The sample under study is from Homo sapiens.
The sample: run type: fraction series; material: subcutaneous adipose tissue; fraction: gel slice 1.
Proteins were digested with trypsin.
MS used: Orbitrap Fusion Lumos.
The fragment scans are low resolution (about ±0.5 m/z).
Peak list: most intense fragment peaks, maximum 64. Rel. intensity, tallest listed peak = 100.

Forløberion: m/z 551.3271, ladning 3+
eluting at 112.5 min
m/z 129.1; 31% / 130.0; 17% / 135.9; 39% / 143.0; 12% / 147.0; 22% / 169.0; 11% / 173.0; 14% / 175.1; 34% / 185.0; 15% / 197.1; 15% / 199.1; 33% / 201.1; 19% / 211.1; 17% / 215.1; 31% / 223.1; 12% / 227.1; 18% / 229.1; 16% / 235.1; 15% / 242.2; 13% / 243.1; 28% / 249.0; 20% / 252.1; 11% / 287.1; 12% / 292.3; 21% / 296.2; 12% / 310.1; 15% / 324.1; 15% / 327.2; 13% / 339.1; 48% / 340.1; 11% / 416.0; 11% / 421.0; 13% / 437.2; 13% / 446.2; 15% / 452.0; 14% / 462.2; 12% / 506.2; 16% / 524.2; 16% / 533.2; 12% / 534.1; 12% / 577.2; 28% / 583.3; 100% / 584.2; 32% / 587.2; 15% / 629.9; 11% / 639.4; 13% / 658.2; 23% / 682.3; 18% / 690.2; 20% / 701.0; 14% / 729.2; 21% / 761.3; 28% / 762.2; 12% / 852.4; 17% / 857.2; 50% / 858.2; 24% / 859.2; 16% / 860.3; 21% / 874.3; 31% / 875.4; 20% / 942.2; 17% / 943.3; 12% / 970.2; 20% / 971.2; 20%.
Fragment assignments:
y1	175.1
y5	583.3
y5²⁺	292.3
y6	682.3
y8	852.4
y9²⁺	462.2
y11²⁺	533.2
b5	587.2
b6	658.2
b7	729.2
b9	857.2
b10	970.2
b2-NH3	287.1
a1	129.1
y5+i	584.2
b9+i	858.2
Rank 1: RFGPEAAAGLVPLVVR
Probability: 99%
PTMs: none
Formula: C76H126N22O19
Calculated mass: 1650.9570 Da
Precursor mass error: +1.5 ppm
Matched intensity: 34%
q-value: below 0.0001
Residues the ladder does not order: R1-E5, P12-V15